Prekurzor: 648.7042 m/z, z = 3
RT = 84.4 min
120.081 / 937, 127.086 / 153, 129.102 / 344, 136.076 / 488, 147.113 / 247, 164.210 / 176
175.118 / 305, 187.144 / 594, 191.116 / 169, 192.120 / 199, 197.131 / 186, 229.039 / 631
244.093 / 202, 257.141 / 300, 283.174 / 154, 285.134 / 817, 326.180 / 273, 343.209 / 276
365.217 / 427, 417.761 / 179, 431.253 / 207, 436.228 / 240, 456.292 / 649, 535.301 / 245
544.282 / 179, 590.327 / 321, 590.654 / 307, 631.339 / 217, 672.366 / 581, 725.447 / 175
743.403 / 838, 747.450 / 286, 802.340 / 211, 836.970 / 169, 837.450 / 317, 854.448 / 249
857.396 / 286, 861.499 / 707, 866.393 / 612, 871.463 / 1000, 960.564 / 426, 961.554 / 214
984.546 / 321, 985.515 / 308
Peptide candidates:
- VGHQLIVNVLQATDLPAR (prob. 0.99)
Precursor error: -2.3 ppm | Intensity explained: 44% | Source protein: Regulating synaptic membrane exocytosis protein 1 (RIMS1, Q86UR5) | Protein positions: 755-772 | Species: Homo sapiens | Precursor neutral mass: 1943.091 Da
Interpreted peaks: 175.118 y1 | 343.209 y3 | 456.292 y4 | 672.366 y6 | 743.403 y7 | 871.463 y8 | 984.546 y9 | 535.301 b5 | 747.450 b7 | 861.499 b8 | 431.253 b8^2+ | 960.564 b9 | 326.180 y3-17 | 590.327 y11-18^2+ | 129.102 a2 | 436.228 internal GHQL

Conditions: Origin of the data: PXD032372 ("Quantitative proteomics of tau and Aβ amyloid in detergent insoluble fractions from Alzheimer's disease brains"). Derived from Homo sapiens. The sample: material: frontal cortex; clinical group: Alzheimer's disease. Protease used: trypsin. Instrument = Orbitrap Eclipse; fragmentation = HCD.